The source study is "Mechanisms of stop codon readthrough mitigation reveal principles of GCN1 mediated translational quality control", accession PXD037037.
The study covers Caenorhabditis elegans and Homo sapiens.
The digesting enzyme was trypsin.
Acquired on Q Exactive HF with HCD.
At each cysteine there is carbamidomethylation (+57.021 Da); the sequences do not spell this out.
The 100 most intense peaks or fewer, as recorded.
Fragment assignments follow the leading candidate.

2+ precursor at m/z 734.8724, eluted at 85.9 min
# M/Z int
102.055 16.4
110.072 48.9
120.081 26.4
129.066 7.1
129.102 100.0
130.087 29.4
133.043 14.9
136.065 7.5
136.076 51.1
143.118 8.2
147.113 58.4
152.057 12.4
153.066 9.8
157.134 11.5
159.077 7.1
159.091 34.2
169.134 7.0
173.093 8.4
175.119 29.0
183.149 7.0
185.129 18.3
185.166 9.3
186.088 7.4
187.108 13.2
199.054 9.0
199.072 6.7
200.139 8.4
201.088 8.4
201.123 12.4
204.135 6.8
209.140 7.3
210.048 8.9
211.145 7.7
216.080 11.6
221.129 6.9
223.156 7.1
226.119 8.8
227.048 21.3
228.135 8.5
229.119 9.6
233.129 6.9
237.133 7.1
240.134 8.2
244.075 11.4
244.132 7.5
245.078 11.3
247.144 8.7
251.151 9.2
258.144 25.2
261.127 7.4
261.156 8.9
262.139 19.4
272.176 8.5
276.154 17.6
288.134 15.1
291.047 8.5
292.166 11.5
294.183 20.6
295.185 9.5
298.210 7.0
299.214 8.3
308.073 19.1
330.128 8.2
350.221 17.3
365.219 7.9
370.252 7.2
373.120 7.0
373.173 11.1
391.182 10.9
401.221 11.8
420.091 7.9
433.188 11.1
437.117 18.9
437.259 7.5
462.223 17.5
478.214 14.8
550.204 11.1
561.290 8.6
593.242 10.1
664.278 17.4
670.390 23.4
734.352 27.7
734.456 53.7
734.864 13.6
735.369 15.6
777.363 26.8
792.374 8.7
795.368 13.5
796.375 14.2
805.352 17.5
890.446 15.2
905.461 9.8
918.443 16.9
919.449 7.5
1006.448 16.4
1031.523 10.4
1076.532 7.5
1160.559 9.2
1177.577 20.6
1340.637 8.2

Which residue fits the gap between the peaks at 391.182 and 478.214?
Observed 87.032, residue mass 87.032, matched to serine (S).

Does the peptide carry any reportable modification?
None.

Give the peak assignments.
102.055 (imm. E) | 129.102 (y1-H2O) | 130.087 (y1-NH3) | 136.076 (imm. Y) | 147.113 (y1) | 159.091 (imm. W) | 258.144 (y2-H2O) | 276.154 (y2) | 292.166 (b2) | 365.219 (a3) | 373.173 (y3-H2O) | 391.182 (y3) | 401.221 (internal TWI) | 478.214 (y4) | 593.242 (y5) | 664.278 (y6) | 777.363 (y7) | 890.446 (y8) | 1076.532 (y9) | 1177.577 (y10) | 1340.637 (y11)

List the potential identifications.
* KYTWILADSDEK (99%)